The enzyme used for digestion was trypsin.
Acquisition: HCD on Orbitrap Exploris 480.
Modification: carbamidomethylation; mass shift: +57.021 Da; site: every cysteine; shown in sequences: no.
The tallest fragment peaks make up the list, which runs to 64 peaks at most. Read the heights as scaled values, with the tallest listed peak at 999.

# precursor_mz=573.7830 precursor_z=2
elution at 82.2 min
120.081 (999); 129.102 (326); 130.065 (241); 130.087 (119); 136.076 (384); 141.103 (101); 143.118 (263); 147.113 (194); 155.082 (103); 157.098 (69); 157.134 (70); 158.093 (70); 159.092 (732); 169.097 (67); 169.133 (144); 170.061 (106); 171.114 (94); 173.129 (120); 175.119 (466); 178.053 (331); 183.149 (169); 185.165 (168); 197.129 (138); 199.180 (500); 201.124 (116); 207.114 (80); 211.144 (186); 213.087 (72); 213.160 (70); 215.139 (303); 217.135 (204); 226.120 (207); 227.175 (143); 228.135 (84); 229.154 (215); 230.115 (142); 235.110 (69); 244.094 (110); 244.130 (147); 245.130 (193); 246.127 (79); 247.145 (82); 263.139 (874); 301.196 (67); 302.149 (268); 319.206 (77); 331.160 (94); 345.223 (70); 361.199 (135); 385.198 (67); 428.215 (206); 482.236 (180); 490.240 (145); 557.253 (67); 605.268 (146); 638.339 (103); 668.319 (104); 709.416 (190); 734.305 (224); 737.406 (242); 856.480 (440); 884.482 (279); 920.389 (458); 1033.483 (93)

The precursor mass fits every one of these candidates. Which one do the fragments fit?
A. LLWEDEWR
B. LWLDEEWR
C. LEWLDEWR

A. For the b and y ions, the match counts are 7 for A, 5 for B and 5 for C.

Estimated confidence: secure
Fragment annotation:
y1: 175.119
y2: 361.199
y3: 490.240
y4: 605.268
y5: 734.305
y6: 920.389
b2: 227.175
y1-NH3: 158.093
a2: 199.180
W immonium: 159.092